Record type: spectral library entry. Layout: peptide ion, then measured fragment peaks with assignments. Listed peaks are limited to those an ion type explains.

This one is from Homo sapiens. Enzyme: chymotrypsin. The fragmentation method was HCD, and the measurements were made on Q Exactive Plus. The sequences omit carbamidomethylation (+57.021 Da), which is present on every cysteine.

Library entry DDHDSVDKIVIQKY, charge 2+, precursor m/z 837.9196
110.0714, 409 [immonium H]; 242.1495, 290 [internal IQ]; 253.0927, 160 [internal DH]; 257.1604, 231 [internal QK]
310.1754, 1000 [y2]; 350.1090, 143 [b3-H2O]; 368.1199, 400 [b3]; 420.2232, 247 [y3-H2O]
421.2069, 336 [y3-NH3]; 438.2331, 254 [y3]; 483.1459, 511 [b4]; 513.2277, 111 [b9++]
551.3171, 296 [y4]; 562.7635, 146 [b10++]; 570.1783, 225 [b5]; 650.3862, 177 [y5]
651.2354, 225 [b6-H2O]; 669.2444, 188 [b6]; 683.3340, 146 [b12++]; 722.8926, 440 [y12++]
747.3810, 352 [b13++]; 780.4033, 130 [y13++]; 784.2731, 342 [b7]; 828.9133, 290 [prec-H2O++]
829.4111, 457 [prec-NH3++]; 912.3661, 233 [b8]; 1006.5981, 146 [y8]; 1025.4497, 258 [b9]
1124.5199, 619 [b10]; 1192.6957, 180 [y10]; 1237.6045, 563 [b11]; 1307.7214, 173 [y11]
1365.6624, 322 [b12]
Match confidence: 99%

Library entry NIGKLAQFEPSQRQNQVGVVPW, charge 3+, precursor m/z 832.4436
186.1236, 30 [internal GK]; 197.1284, 15 [internal VP]; 200.1393, 59 [a2]; 205.0971, 86 [y1]
228.1342, 42 [b2]; 302.1497, 1000 [y2]; 401.2183, 50 [y3]; 413.2513, 12 [b4]
508.3246, 14 [b5-H2O]; 526.3350, 31 [b5]; 597.3779, 23 [b6]; 725.4312, 16 [b7]
856.4460, 17 [b15++]; 872.4966, 12 [b8]; 920.4803, 30 [b16++]; 970.0118, 31 [b17++]
990.0123, 14 [b18-NH3++]; 998.5220, 65 [b18++]; 1001.5414, 32 [b9]; 1039.5471, 28 [b19-NH3++]
1048.0575, 106 [b19++]; 1089.0790, 27 [b20-NH3++]; 1097.5903, 94 [b20++]
Match confidence: 99%

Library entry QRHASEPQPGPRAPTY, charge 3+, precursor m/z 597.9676
110.0714, 54 [immonium H]; 136.0757, 77 [immonium Y]; 182.0809, 122 [y1]; 198.1237, 64 [internal PQ-CO]
226.1182, 220 [internal PQ]; 290.6509, 65 [b5++]; 346.1667, 65 [b6-H2O++]; 355.1718, 123 [b6++]
394.6929, 104 [b7-H2O++]; 395.1863, 67 [b7-NH3++]; 403.6989, 215 [b7++]; 429.7260, 248 [y8++]
458.7214, 74 [b8-H2O++]; 459.2172, 48 [b8-NH3++]; 467.7276, 140 [b8++]; 493.2643, 65 [b4]
533.7675, 69 [y10-NH3++]; 542.2786, 49 [y10++]; 580.2919, 46 [b5]; 681.3382, 71 [a6]
692.3115, 53 [b6-NH3]; 704.3714, 79 [y6]; 709.3369, 450 [b6]; 761.3925, 77 [y7]
797.4010, 47 [b15-NH3++]; 805.9057, 44 [b15++]; 806.4032, 48 [b15++ 13C]; 858.4451, 1000 [y8]
906.4471, 42 [a8]; 934.4465, 151 [b8]; 969.4792, 46 [y9-NH3]; 1083.5631, 57 [y10]
Match confidence: 99%